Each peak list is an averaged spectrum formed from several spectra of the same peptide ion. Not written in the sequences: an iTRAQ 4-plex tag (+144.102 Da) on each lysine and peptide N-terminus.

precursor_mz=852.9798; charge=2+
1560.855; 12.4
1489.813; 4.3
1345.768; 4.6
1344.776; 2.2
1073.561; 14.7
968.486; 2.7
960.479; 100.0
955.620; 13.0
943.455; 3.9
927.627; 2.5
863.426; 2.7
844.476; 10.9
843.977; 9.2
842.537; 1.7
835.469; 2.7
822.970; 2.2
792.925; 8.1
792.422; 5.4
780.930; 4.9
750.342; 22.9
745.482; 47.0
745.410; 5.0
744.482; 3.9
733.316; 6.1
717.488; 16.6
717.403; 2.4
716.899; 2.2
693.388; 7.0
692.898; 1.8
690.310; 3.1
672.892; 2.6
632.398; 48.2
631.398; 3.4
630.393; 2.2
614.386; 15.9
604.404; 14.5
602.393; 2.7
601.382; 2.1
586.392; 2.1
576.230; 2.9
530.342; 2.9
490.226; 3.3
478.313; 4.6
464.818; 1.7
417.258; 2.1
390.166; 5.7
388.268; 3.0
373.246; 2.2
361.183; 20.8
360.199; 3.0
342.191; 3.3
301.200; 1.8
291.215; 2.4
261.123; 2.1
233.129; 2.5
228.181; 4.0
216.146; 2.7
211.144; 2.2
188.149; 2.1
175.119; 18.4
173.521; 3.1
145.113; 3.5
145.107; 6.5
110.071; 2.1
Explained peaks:
175.12,y1
361.18,y3
490.23,y4
750.34,y6
863.43,y7
960.48,y8
1073.56,y9
1345.77,y10
716.90,y11^2
1489.81,y12
745.41,y12^2
216.15,b1
360.20,b3
632.40,b4
745.48,b5
842.54,b6
955.62,b7
478.31,b7^2
1344.78,b10
672.89,b10^2
733.32,y6-17
943.46,y8-17
342.19,b3-18
614.39,b4-18
188.15,a1
604.40,a4
717.49,a5
927.63,a7
843.98,precursor-18^2
211.14,internal-IP
233.13,internal-PY-28
261.12,internal-PY
390.17,internal-PYE
417.26,internal-GSK
530.34,internal-GSKI
576.23,internal-PYEGE
145.11,intact tag
717.40,y11^2 isotope
844.48,precursor-18^2 isotope
Proposed sequence: AGSKIPLPYEGER
Match probability: 99%
Calculated monoisotopic mass: 1703.9450 Da; Share of listed intensity explained: 83%; Bonds covered: 10 of 12; Order not shown by the fragments: P8-Y9, G11-E12

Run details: Sampled organism(s): Plasmodium falciparum. Dissociation method: HCD.